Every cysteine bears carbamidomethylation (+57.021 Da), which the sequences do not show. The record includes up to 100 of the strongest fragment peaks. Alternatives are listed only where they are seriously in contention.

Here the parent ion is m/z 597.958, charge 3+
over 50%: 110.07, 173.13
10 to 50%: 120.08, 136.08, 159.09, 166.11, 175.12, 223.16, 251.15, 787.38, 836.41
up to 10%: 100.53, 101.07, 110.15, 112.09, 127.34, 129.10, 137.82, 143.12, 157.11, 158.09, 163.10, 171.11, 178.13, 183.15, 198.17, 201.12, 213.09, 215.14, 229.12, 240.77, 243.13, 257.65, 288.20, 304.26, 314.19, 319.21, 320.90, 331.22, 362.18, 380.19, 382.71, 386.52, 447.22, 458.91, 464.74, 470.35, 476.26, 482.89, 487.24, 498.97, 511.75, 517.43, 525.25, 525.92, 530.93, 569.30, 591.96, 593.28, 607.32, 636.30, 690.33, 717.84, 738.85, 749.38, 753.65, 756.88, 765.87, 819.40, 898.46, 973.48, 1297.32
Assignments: y1 175.12, y2 288.20, y5 636.30, y6 749.38, y7 836.41, y8 973.48, y8++ 487.24, y10++ 593.28, b2 251.15, b3 380.19, b5 607.32, b7 819.40, y1-H2O 157.11, y1-NH3 158.09, b3-H2O 362.18, a2 223.16, p-H2O+++ 591.96, int. SI-CO 173.13, int. SI 201.12, int. PD 213.09, int. LE-CO 215.14, int. LE 243.13, immonium H 110.07, immonium R-NH3 112.09
First choice: HLEINPDHSICGMLR [very high, 99%]
Theoretical neutral mass: 1790.8556 Da; Matched intensity: 55%; Bond coverage: 9 of 14; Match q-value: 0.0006; Order taken from the database: H1-L2, I4-N5, P6-D7, C11-M13

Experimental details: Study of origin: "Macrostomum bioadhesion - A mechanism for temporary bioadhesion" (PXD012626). The analysed material came from Macrostomum lignano. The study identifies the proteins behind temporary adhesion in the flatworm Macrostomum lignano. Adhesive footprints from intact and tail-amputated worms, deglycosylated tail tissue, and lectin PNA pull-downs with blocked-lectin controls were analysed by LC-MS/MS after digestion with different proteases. Conditions of this sample: strain: DV1. Protein cleavage by trypsin. Fragment spectra were generated by HCD and measured on Q Exactive.